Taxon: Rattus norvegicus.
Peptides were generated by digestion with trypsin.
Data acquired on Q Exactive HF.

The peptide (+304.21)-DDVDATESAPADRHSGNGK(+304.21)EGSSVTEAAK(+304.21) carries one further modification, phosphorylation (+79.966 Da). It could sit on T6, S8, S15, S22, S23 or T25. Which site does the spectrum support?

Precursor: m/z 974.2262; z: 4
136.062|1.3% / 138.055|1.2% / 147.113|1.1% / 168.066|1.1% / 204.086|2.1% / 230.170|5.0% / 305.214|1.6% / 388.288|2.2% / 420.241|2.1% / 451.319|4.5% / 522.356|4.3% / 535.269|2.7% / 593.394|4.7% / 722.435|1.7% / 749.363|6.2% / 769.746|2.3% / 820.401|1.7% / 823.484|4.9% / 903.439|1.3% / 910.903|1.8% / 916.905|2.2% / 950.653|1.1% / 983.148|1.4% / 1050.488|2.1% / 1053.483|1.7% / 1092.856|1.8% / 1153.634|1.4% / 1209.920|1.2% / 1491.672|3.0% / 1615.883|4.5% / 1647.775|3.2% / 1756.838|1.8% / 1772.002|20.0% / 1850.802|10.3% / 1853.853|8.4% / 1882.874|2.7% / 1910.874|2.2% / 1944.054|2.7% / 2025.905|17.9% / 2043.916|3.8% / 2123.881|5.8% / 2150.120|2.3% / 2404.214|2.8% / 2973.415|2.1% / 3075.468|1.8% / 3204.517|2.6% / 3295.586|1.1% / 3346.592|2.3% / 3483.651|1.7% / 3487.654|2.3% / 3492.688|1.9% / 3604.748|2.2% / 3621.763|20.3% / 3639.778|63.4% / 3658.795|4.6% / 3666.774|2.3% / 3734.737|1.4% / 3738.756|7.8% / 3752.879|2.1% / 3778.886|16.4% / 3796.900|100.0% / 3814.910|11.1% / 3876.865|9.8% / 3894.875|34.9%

With the modification at S15, the peptide reads (+304.21)-DDVDATESAPADRHS(+79.97)GNGK(+304.21)EGSSVTEAAK(+304.21). b12 at 1491.672 and b13 at 1647.775 can be explained by S15 but not by S8. y9 at 1153.634 and y12 at 1772.002 will fit S15 but will not fit S22. On the basis of y9 at 1153.634 and y12 at 1772.002, the site that fits is S15, not S23.

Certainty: probable, 95%
Peak assignments:
305.214,tag ion
420.241,b1
451.319,y1
522.356,y2
535.269,b2
593.394,y3
722.435,y4
749.363,b4
820.401,b5
823.484,y5
903.439,b6-H2O
1050.488,b7
1153.634,y9
1491.672,b12
1647.775,b13
1772.002,y12
1853.853,b15-H3PO4
1910.874,b16-H3PO4